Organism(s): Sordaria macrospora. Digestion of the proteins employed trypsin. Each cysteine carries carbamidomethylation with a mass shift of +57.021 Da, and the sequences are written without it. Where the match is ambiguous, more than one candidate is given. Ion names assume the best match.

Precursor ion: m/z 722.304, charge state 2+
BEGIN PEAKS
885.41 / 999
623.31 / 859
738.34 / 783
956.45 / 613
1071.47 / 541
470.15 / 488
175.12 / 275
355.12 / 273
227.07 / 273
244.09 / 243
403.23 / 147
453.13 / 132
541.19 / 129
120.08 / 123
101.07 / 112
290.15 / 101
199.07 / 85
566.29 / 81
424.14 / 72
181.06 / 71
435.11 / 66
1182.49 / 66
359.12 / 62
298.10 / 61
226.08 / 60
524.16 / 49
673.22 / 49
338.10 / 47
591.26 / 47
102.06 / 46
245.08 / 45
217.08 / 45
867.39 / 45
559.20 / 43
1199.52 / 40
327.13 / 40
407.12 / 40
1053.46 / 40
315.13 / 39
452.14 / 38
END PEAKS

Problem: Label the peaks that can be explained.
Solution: y1 +R (175.12), y2 +D (290.15), y3 +L (403.23), y4 +Y (566.29), y5 +G (623.31), y6 +D (738.34), y7 +F (885.41), y8 +A (956.45), y9 +D (1071.47), y10 +Q (1199.52), b2 +ED (245.08), b5 +QDA (559.20), y7-H2O (867.39), y9-H2O (1053.46), y10-H2O²⁺ (591.26), b2-H2O (227.07), b3-H2O (355.12), b4-H2O (470.15), b5-H2O (541.19), a1 (102.06), a2 (217.08), int(DQ) (244.09), int(QDA) (315.13), int(DQD) (359.12), immonium F (120.08)

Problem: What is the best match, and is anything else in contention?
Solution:
#1 EDQDAFDGYLDR 99%

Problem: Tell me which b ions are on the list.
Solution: b2 and b5.

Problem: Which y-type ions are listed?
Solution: y1, y2, y3, y4, y5, y6, y7, y8, y9 and y10.